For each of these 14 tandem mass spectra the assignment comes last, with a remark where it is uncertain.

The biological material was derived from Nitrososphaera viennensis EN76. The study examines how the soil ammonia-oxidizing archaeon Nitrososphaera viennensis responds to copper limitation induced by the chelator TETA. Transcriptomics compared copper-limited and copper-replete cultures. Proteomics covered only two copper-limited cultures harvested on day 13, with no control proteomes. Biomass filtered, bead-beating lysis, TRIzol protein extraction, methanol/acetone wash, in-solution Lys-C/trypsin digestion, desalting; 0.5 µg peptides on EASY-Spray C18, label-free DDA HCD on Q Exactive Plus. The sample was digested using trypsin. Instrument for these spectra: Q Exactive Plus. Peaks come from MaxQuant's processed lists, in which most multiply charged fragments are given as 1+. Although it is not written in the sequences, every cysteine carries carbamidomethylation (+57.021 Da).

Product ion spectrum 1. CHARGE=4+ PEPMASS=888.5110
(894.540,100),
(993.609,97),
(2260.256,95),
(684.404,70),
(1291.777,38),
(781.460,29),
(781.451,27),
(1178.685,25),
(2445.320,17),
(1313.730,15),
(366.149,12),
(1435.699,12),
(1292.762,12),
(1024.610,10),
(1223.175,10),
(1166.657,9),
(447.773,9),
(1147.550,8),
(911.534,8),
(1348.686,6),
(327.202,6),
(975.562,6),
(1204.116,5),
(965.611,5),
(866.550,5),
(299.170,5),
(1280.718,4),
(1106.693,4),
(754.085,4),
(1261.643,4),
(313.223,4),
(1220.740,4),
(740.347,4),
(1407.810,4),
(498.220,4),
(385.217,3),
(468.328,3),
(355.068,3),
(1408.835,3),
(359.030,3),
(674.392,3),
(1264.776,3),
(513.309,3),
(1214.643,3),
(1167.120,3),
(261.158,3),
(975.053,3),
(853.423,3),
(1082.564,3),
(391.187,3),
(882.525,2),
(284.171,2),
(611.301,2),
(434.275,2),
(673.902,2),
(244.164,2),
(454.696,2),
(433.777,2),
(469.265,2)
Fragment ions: [(284.171, "y2 +HK"), (385.217, "y3 +T"), (513.309, "y4 +K"), (1178.685, "y10"), (1407.810, "y12 +TK"), (975.053, "y17++"), (1024.610, "y18++ +V"), (2260.256, "y20 +PD"), (754.085, "y20+++"), (2445.320, "y22 +NA"), (1223.175, "y22++"), (468.328, "b4"), (684.404, "b6 +TD"), (781.460, "b7 +P"), (894.540, "b8 +I"), (447.773, "b8++"), (993.609, "b9 +V"), (1106.693, "b10 +L"), (1220.740, "b11 +N"), (1291.777, "b12 +A"), (1214.643, "y22-NH3++"), (866.550, "a8"), (965.611, "a9"), (299.170, "internal LNA"), (327.202, "internal VLN"), (498.220, "internal PDVGE"), (611.301, "internal PDVGEI"), (975.562, "y17++ iso1")]
Assignment: RIVVTDPIVLNAPDVGEIEITKPINLIDKTHK, very likely, 90%

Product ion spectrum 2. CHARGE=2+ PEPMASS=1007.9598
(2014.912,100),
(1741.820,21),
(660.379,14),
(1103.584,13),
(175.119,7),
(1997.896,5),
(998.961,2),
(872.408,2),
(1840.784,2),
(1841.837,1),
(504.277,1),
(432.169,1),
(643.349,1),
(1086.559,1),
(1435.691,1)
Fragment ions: [(175.119, "y1 +R"), (660.379, "y5"), (1103.584, "y9"), (1741.820, "y15"), (432.169, "b5"), (1840.784, "b17"), (643.349, "y5-NH3"), (1086.559, "y9-NH3"), (1435.691, "y12-NH3"), (998.961, "precursor-H2O++"), (2014.912, "precursor")]
Assignment: SADGTMSFDNTLDSRIER, very likely, 90%

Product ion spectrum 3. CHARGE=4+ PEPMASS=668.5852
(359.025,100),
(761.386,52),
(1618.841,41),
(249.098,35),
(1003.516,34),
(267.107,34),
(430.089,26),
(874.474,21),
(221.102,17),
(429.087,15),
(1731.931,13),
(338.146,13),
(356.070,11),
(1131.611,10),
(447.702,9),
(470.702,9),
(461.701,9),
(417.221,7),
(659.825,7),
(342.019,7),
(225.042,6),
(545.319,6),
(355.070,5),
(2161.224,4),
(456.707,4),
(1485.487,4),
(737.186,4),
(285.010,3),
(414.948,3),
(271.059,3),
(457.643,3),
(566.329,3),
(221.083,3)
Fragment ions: [(417.221, "y3 +NQR"), (545.319, "y4 +K"), (761.386, "y6 +SE"), (874.474, "y7 +I"), (1003.516, "y8 +E"), (1131.611, "y9 +K"), (1618.841, "y14"), (1731.931, "y15 +L"), (267.107, "b2 +EH"), (338.146, "b3 +A"), (470.702, "b9++"), (249.098, "b2-H2O"), (461.701, "b9-H2O++")]
Assignment: EHAEHAAGHLSADTIKEISEKNQR, very likely, 90%

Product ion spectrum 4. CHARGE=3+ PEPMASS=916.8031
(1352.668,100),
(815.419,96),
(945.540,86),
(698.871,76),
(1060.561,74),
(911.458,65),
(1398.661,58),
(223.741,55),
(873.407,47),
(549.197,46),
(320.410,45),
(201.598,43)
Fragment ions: [(945.540, "y8"), (1060.561, "y9 +D"), (1352.668, "y11 +EY"), (815.419, "b7"), (698.871, "b13++")]
Assignment: RDNFGPKPVEAGKEYDVQITEISR, toss-up, 60%

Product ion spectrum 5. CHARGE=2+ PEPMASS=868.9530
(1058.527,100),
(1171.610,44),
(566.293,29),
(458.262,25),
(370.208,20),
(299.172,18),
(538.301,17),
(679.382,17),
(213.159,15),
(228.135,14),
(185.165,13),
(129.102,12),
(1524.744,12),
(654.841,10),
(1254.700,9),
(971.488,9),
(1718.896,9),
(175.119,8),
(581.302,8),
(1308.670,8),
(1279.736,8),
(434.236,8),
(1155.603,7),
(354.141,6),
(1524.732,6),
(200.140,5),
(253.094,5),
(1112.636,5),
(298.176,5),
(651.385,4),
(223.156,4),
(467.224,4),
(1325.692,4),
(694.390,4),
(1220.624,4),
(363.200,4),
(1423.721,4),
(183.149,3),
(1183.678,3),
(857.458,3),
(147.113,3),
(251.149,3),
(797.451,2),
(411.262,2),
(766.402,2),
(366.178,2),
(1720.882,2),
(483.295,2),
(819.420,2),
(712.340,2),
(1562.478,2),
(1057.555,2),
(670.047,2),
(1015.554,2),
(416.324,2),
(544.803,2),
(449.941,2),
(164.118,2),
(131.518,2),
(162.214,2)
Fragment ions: [(175.119, "y1 +R"), (363.200, "y3 +ST"), (434.236, "y4 +A"), (581.302, "y5 +F"), (694.390, "y6 +L"), (857.458, "y7 +Y"), (971.488, "y8 +N"), (1058.527, "y9 +S"), (1171.610, "y10 +I"), (1308.670, "y11 +H"), (654.841, "y11++"), (1423.721, "y12 +D"), (712.340, "y12++"), (1524.744, "y13 +T"), (819.420, "y14++ +L"), (213.159, "b2 +VL"), (566.293, "b5 +TDH"), (679.382, "b6 +I"), (766.402, "b7 +S"), (185.165, "a2"), (538.301, "a5"), (651.385, "a6"), (223.156, "internal HI-CO"), (251.149, "internal HI"), (253.094, "internal DH"), (354.141, "internal TDH"), (366.178, "internal DHI"), (467.224, "internal LTDH")]
Assignment: VLTDHISNYLFASTR, near certain, 99%

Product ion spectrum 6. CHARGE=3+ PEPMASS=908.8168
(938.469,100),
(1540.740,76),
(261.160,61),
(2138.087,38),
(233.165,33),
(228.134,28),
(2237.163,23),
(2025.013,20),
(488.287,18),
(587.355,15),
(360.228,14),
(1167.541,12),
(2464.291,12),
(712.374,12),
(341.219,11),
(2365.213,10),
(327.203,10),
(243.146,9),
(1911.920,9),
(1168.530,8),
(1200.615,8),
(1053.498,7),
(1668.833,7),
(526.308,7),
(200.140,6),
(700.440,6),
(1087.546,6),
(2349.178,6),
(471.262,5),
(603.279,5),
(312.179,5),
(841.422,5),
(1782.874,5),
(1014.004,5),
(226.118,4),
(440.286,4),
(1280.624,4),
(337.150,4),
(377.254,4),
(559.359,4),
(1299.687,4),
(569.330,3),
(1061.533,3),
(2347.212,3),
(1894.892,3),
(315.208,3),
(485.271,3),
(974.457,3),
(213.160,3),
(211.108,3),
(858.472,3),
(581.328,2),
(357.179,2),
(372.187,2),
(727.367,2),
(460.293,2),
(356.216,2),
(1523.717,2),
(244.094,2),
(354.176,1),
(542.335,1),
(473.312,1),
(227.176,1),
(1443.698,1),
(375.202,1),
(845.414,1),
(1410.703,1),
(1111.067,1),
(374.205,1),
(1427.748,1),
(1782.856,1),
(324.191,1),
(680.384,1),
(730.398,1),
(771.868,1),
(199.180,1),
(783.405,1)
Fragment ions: [(312.179, "y2 +HR"), (526.308, "y4 +TI"), (712.374, "y6 +GE"), (841.422, "y7 +E"), (938.469, "y8 +P"), (1053.498, "y9 +D"), (1167.541, "y10 +N"), (1280.624, "y11 +I"), (1443.698, "y12 +Y"), (1540.740, "y13 +P"), (1668.833, "y14 +K"), (1782.874, "y15 +N"), (1911.920, "y16 +E"), (2025.013, "y17 +I"), (2138.087, "y18 +I"), (2237.163, "y19 +V"), (2365.213, "y20 +Q"), (2464.291, "y21 +V"), (261.160, "b2 +FL"), (360.228, "b3 +V"), (488.287, "b4 +Q"), (587.355, "b5 +V"), (700.440, "b6 +I"), (1523.717, "y13-NH3"), (1894.892, "y16-NH3"), (2347.212, "y20-H2O"), (243.146, "b2-H2O"), (471.262, "b4-NH3"), (233.165, "a2"), (460.293, "a4"), (559.359, "a5"), (199.180, "internal II-CO"), (200.140, "internal VQ-CO"), (213.160, "internal LV"), (227.176, "internal II"), (228.134, "internal VQ"), (244.094, "internal EN"), (327.203, "internal VQV"), (341.219, "internal LVQ"), (354.176, "internal ENK-H2O"), (356.216, "internal IIE"), (357.179, "internal IEN"), (372.187, "internal ENK"), (374.205, "internal PYI"), (440.286, "internal LVQV"), (485.271, "internal IENK"), (603.279, "internal PYIND")]
Assignment: FLVQVIIENKPYINDPEGETIHR, near certain, 99%

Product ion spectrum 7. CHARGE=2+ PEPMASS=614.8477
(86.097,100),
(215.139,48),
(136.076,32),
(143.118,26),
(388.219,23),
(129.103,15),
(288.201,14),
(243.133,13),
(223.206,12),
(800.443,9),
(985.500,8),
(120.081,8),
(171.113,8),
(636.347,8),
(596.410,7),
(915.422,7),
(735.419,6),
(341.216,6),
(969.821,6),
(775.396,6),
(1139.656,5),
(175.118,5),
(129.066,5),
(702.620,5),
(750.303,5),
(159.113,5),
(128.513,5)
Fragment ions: [(175.118, "y1 +R"), (288.201, "y2 +I"), (775.396, "y7"), (171.113, "b2 +LG"), (341.216, "b4 +IG"), (143.118, "a2"), (86.097, "L/I immonium")]
Assignment: LGIGIGDTVDIR, very likely, 90%

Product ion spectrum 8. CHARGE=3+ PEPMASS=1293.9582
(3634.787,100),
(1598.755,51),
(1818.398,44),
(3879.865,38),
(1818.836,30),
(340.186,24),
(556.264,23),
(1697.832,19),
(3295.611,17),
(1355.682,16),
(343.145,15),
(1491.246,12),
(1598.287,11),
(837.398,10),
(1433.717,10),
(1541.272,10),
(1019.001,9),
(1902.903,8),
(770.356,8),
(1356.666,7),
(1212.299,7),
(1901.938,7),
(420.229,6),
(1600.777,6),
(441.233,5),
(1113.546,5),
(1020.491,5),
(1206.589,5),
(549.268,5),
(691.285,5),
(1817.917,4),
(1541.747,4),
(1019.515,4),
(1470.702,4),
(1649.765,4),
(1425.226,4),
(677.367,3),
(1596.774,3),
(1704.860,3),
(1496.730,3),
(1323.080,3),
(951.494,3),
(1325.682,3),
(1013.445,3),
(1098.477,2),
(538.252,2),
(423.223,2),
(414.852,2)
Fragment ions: [(420.229, "y4"), (549.268, "y5 +E"), (677.367, "y6 +K"), (837.398, "y7 +C"), (1113.546, "y9 +YL"), (1355.682, "y11 +LE"), (1470.702, "y12 +D"), (1541.747, "y13 +A"), (1598.755, "y14 +G"), (1697.832, "y15 +V"), (1901.938, "y17 +GF"), (3295.611, "y30"), (3634.787, "y33 +PLE"), (343.145, "b3 +NMP"), (3879.865, "precursor"), (340.186, "internal PLE"), (441.233, "internal PLET"), (556.264, "internal PLETD")]
Assignment: NMPLETDVDQDKIAGITHGFVGADLEYLCKEAAMK, very likely, 90%

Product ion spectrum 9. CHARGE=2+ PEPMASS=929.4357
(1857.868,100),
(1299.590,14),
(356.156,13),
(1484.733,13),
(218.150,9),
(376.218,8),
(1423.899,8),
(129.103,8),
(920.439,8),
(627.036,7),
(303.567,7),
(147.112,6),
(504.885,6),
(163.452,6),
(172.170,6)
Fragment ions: [(147.112, "y1 +K"), (218.150, "y2 +A"), (376.218, "y4 +SA"), (1299.590, "y13"), (129.103, "y1-H2O"), (356.156, "b5-H2O"), (920.439, "precursor-H2O++"), (1857.868, "precursor")]
Assignment: GSGTAGKDYAGDLSMASAAK, very likely, 90%

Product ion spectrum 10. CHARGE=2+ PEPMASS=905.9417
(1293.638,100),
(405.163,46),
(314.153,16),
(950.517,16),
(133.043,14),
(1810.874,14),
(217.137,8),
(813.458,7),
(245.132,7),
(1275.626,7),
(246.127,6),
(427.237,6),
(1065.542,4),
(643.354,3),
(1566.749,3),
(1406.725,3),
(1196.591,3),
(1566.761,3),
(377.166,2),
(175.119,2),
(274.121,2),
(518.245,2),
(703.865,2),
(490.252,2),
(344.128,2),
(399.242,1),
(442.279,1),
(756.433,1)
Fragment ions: [(175.119, "y1 +R"), (442.279, "y4 +GPI"), (643.354, "y6 +SN"), (756.433, "y7 +I"), (813.458, "y8 +G"), (950.517, "y9 +H"), (1065.542, "y10 +D"), (1196.591, "y11 +M"), (1293.638, "y12 +P"), (1406.725, "y13 +I"), (703.865, "y13++"), (1566.749, "y14 +C"), (245.132, "b2 +ML"), (405.163, "b3 +C"), (518.245, "b4 +I"), (1275.626, "y12-H2O"), (217.137, "a2"), (377.166, "a3"), (490.252, "a4"), (1810.874, "precursor"), (246.127, "internal LC-CO"), (274.121, "internal LC"), (344.128, "internal PMD"), (133.043, "C(cam) immonium")]
Assignment: MLCIPMDHGISNGPIR, near certain, 99%

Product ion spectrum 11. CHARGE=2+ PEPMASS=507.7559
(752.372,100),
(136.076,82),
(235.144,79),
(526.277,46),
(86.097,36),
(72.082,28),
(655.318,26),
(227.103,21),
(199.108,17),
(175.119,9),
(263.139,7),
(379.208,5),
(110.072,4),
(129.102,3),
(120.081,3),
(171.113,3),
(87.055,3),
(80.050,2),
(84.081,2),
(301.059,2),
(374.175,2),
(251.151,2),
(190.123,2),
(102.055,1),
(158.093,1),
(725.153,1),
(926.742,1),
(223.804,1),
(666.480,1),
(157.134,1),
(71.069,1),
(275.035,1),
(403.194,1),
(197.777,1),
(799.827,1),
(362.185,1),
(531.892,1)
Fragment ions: [(175.119, "y1 +R"), (379.208, "y3 +GF"), (526.277, "y4 +F"), (655.318, "y5 +E"), (752.372, "y6 +P"), (263.139, "b2 +YV"), (158.093, "y1-NH3"), (362.185, "y3-NH3"), (235.144, "a2"), (199.108, "internal PE-CO"), (227.103, "internal PE"), (72.082, "V immonium"), (102.055, "E immonium"), (120.081, "F immonium"), (136.076, "Y immonium")]
Assignment: YVPEFGFR, near certain, 99%

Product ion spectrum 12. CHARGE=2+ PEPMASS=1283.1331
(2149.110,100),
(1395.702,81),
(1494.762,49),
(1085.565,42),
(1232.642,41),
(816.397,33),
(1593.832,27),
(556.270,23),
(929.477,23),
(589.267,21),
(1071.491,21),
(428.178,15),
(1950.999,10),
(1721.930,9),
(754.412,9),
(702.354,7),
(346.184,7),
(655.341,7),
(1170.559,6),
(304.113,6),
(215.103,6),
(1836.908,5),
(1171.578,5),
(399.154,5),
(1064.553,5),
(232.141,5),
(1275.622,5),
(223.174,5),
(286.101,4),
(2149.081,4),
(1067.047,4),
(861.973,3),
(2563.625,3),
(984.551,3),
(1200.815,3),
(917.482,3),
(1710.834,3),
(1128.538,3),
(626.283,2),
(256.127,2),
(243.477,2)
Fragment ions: [(232.141, "y2 +GR"), (346.184, "y3 +N"), (589.267, "y5 +NE"), (702.354, "y6 +I"), (816.397, "y7 +N"), (929.477, "y8 +I"), (1085.565, "y10 +GV"), (1232.642, "y11 +F"), (1395.702, "y12 +Y"), (1494.762, "y13 +V"), (1593.832, "y14 +V"), (1721.930, "y15 +K"), (1950.999, "y18 +GGD"), (2149.110, "y20 +PT"), (215.103, "b2 +[Acetyl]-AT"), (1071.491, "b11"), (1170.559, "b12 +V"), (399.154, "b4-H2O"), (256.127, "internal PTG"), (286.101, "internal TSD-H2O"), (304.113, "internal TSD"), (428.178, "internal PTGGD"), (556.270, "internal PTGGDK")]
Assignment: [Acetyl]-ATSDPTGGDKVVYFGVININENGR, near certain, 99%

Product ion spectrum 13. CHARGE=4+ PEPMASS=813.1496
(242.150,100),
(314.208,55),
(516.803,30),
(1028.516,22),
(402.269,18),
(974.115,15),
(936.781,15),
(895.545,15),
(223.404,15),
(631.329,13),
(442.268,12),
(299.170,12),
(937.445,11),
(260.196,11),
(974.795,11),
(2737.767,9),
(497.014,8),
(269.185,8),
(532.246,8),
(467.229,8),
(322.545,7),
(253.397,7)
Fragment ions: [(260.196, "y2 +LK"), (402.269, "y4 +AA"), (895.545, "y8"), (516.803, "y9++ +H"), (631.329, "y11++ +ND"), (936.781, "y25+++"), (314.208, "b3 +SLL"), (442.268, "b4 +Q"), (937.445, "b17++"), (242.150, "internal LQ"), (299.170, "internal LQG")]
Assignment: SLLQGLNACTHMVVEYGDNDHHKVEAALK, very likely, 90%

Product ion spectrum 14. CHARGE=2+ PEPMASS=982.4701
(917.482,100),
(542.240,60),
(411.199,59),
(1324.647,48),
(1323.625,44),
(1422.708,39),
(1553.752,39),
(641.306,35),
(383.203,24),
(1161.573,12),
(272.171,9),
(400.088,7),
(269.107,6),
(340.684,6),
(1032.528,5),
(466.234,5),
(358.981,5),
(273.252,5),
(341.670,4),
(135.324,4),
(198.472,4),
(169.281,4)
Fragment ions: [(272.171, "y2 +PR"), (917.482, "y8"), (1323.625, "y11 +YQD"), (1422.708, "y12 +V"), (1553.752, "y13 +M"), (411.199, "b4"), (542.240, "b5 +M"), (641.306, "b6 +V"), (383.203, "a4"), (269.107, "internal HM")]
Assignment: SSVHMVYQDPYASLNPR, very likely, 90%